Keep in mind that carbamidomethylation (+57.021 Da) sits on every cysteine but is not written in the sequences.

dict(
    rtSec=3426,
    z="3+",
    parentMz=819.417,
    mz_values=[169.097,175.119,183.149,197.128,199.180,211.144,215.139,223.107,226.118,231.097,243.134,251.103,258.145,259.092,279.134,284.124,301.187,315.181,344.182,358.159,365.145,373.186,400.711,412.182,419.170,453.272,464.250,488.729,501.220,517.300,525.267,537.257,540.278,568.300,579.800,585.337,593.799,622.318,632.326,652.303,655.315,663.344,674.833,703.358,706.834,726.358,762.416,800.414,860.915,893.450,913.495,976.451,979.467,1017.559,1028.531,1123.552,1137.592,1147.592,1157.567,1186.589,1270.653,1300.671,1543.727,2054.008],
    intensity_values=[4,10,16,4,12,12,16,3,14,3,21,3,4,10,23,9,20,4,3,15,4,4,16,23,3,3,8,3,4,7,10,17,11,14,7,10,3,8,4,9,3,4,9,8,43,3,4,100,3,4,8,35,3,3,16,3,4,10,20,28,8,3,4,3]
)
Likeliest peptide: YSWKPEGGAPIIEDIPADQLEK
How sure: firm
Chemical formula: C112H170N26O36; Calculated mass: 2455.2271 Da; Intensity explained: 64%; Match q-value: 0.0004; Precursor neutral mass: 2455.229 Da
Peak assignments:
mz,ion
800.414,y7
976.451,b9
1186.589,b11
412.182,internal PADQ
243.134,internal IE
1157.567,y10
537.257,b10++
183.149,internal PI-CO
1028.531,y9
400.711,y7++
215.139,internal IE-CO
358.159,internal IED
568.300,internal PIIED
226.118,internal GAP
211.144,internal PI
525.267,internal PADQL
284.124,internal PEG
913.495,y8
703.358,y6
1270.653,y11
517.300,y4
258.145,y2-H2O
632.326,y5
315.181,internal WK
169.097,internal AP
488.729,b9++
223.107,a2
593.799,b11++
251.103,b2
419.170,b3-H2O
453.272,internal PIIE

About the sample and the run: The proteins underwent trypsin digestion. The mass spectrometer used for acquisition was Q Exactive HF.